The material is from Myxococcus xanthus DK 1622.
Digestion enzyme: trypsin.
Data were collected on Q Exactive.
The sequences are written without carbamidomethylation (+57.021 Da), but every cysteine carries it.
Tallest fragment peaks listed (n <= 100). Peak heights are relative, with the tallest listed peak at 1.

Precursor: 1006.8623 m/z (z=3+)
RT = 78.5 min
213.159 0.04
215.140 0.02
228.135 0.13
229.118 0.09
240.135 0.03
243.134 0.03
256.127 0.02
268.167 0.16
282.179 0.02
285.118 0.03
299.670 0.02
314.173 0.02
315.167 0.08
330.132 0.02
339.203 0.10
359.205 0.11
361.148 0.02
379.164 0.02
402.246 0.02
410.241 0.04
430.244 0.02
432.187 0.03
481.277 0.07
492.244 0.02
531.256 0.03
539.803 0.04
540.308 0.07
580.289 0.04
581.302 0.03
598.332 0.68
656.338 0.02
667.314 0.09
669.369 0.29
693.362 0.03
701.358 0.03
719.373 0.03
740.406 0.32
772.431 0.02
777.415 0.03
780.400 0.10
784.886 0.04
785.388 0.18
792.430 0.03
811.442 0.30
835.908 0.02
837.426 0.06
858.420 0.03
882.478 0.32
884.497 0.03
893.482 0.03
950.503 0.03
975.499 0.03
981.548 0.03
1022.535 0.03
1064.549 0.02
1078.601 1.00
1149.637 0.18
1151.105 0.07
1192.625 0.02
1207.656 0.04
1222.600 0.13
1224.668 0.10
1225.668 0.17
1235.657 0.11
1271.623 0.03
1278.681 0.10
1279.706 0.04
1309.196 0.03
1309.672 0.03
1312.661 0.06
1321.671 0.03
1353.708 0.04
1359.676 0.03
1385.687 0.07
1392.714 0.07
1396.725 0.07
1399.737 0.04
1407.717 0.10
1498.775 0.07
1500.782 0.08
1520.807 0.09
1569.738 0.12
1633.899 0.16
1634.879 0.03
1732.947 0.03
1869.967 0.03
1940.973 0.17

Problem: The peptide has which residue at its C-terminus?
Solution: The residue is arginine (R).

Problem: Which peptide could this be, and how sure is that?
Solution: GAVSSFGISGTNAHVILEEAPVAAAAPAAPSR
Confidence: secure
Close rivals: none

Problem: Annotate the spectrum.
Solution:
  213.159 int(VI)
  215.140 int(LE-CO)
  228.135 b3
  240.135 int(AAP)
  243.134 int(LE)
  268.167 int(APV)
  299.670 y6^2+
  315.167 b4
  330.132 int(EEA)
  339.203 int(APVA)
  359.205 y3
  379.164 int(SSFG)
  410.241 int(PVAAA)
  430.244 y4
  481.277 int(PVAAAA)
  531.256 b6-H2O
  539.803 y12^2+
  581.302 y6-NH3
  598.332 y6
  669.369 y7
  701.358 b8-H2O
  719.373 b8
  740.406 y8
  811.442 y9
  882.478 y10
  981.548 y11
  1078.601 y12
  1149.637 y13
  1235.657 y26^2+
  1278.681 y14
  1309.196 y27^2+
  1321.671 b29-H2O^2+
  1385.687 b15
  1407.717 y15
  1498.775 b16
  1520.807 y16
  1633.899 y17
  1732.947 y18
  1940.973 b20

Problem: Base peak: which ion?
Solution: The signal at m/z 1078.601 is annotated y12: the last 12 residues (PVAAAAPAAPSR), charge 1+.

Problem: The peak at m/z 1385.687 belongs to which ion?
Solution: It is b15 at m/z 1385.687: the first 15 residues (GAVSSFGISGTNAHV), charge 1+.